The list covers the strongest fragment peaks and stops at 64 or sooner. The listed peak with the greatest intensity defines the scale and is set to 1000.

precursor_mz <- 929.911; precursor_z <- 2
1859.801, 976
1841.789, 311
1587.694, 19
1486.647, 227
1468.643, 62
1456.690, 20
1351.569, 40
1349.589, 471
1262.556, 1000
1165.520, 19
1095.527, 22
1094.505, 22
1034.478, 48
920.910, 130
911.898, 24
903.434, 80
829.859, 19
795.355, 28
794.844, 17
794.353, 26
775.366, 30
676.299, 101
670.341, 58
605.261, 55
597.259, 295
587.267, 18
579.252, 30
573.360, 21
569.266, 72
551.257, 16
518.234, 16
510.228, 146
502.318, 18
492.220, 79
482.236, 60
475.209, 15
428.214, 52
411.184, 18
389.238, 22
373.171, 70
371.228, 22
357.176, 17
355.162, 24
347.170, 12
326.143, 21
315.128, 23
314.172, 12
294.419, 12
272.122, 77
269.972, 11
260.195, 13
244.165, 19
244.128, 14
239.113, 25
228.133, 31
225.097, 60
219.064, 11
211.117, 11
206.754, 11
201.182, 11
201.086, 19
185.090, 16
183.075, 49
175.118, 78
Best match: (ac)-SAATHSPMMQVASGNGDR
Assignment confidence: 0.99
Elemental formula: C73H119N25O28S2; Share of listed intensity explained: 66%; Backbone bonds with an ion: 14 of 17; From protein: BAG family molecular chaperone regulator 3 (BAG3, O95817); Position in protein: 2-19; Protein's organism: Homo sapiens; Order not fixed by the main ion series: S1-A2, G14-N15, G16-D17
Ions assigned: 1262.556 y12, 1349.589 y13, 597.259 b6, 1486.647 y14, 510.228 b5, 920.910 parent-H2O^2, 676.299 y7, 903.434 y9, 492.220 b5-H2O, 175.118 y1, 272.122 b3, 569.266 a6, 373.171 b4, 1468.643 y14-H2O, 225.097 internal-HS, 482.236 a5, 605.261 y6, 183.075 b2-H2O, 1034.478 y10, 228.133 internal-QV, 775.366 y8, 579.252 b6-H2O, 794.353 y15^2, 239.113 internal-TH, 355.162 b4-H2O, 326.143 internal-THS, 829.859 y16^2, 201.086 b2, 1587.694 y15, 1165.520 y11, 587.267 internal-PMMQV, 185.090 internal-SP, 518.234 y5, 244.128 a3, 347.170 y3, 211.117 internal-TH-CO

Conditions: The origin of the sample is Homo sapiens. Conditions of this sample: strain: HCT116; material: cells; treatment: doxorubicin and biotin; dose: doxorubicin 1 µM; biotin 50 µM; time: 24 h; medium: McCoy's 5A with dialyzed FBS; extract: streptavidin enrichment of biotinylated proteins. The proteins had been digested by trypsin. Mass spectrometer: Q Exactive. These are deconvoluted peaks, so an ion of higher charge, the precursor included, can appear at its 1+ m/z.